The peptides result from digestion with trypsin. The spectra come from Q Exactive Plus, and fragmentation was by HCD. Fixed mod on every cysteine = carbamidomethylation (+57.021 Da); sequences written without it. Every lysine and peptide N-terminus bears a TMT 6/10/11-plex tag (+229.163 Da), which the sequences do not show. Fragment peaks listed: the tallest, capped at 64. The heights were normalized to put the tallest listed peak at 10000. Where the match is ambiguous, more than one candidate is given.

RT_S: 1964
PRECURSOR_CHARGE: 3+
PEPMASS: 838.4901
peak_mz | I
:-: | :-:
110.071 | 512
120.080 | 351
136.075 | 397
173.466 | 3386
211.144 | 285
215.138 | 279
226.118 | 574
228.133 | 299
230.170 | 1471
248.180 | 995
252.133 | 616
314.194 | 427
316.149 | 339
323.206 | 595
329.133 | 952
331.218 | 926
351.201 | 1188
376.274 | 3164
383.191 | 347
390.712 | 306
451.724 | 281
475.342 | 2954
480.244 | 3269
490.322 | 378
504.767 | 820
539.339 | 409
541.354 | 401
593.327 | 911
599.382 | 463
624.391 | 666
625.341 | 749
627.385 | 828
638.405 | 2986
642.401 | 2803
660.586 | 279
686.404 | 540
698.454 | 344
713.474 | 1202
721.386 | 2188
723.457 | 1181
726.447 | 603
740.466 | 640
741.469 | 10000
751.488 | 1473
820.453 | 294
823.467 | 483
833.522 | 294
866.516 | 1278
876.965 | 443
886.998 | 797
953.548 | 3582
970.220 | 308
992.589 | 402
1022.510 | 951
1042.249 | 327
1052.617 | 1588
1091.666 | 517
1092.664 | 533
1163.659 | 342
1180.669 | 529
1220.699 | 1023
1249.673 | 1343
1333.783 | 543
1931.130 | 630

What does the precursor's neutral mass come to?
Subtract 1.00728 from the m/z and multiply the result by 3: 2512.448 Da.

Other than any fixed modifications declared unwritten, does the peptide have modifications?
No modifications to list.

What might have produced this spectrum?
TPITVPPGVELQVSDLYVK [0.99]

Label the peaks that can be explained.
- y1 +K, 376.274
- y2 +V, 475.342
- y3 +Y, 638.405
- y4 +L, 751.488
- y5 +D, 866.516
- y6 +S, 953.548
- y7 +V, 1052.617
- y8 +Q, 1180.669
- y14^2, 886.998
- b1 +T, 331.218
- b3 +PI, 541.354
- b4 +T, 642.401
- b5 +V, 741.469
- b8 +PPG, 992.589
- b9 +V, 1091.666
- b10 +E, 1220.699
- b11 +L, 1333.783
- y8-NH3, 1163.659
- b4-H2O, 624.391
- b5-H2O, 723.457
- a5, 713.474
- PI internal, 211.144
- IT internal, 215.138
- QV internal, 228.133
- PPG internal, 252.133
- SDL internal, 316.149
- VPPG internal, 351.201
- PGVE internal, 383.191
- PPGVE internal, 480.244
- PPGVEL internal, 593.327
- immonium Y, 136.075
- whole tag, 230.170
- b9+i, 1092.664

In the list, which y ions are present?
y1, y2, y3, y4, y5, y6, y7, y8 and y14.

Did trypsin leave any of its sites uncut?
Missed sites: 0.

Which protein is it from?
Large ribosomal subunit protein uL6m (CTHT_0043460, G0S8U5, Chaetomium thermophilum), residues 59 to 77.